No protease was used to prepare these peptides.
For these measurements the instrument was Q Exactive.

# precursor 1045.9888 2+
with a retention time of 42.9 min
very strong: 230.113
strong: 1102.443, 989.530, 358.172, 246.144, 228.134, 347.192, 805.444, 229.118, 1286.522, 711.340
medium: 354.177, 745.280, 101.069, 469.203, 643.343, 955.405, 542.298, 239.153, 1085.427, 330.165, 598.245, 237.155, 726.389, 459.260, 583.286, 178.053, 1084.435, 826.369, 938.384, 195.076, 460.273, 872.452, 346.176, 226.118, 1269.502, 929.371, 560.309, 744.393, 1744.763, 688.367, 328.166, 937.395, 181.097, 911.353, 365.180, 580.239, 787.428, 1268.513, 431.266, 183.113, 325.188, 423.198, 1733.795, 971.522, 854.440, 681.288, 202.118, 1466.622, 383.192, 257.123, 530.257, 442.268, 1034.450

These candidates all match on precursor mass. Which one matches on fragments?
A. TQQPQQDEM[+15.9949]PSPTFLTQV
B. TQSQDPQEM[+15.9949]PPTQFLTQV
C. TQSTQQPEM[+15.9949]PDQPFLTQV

The answer is A. Matched b and y ions stand at 15 for A, 5 for B and 5 for C.

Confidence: firm, 99%
What each peak is: 230.113 b2 | 1102.443 b9 | 989.530 y9 | 358.172 b3 | 246.144 y2 | 228.134 y2-H2O | 347.192 y3 | 805.444 y7 | 229.118 y2-NH3 | 1286.522 b11 | 711.340 b6 | 354.177 QQP internal | 745.280 PQQDEM[+15.9949] internal | 469.203 PQQD internal | 643.343 PSPTFL internal | 955.405 b8 | 1085.427 b9-NH3 | 330.165 y3-NH3 | 598.245 PQQDE internal | 459.260 PTFL internal | 583.286 b5 | 1084.435 b9-H2O | 826.369 b7 | 938.384 b8-NH3 | 460.273 y4 | 346.176 PTF internal | 226.118 QP internal | 1269.502 b11-NH3 | 560.309 PTFLT internal | 1744.763 b15 | 688.367 PTFLTQ internal | 328.166 PTF-H2O internal | 937.395 b8-H2O | 787.428 y7-H2O | 1268.513 b11-H2O | 1733.795 y15 | 971.522 y9-H2O | 202.118 a2 | 1466.622 b13-H2O | 383.192 PSPT internal | 257.123 QQ internal | 530.257 PSPTF internal | 442.268 y4-H2O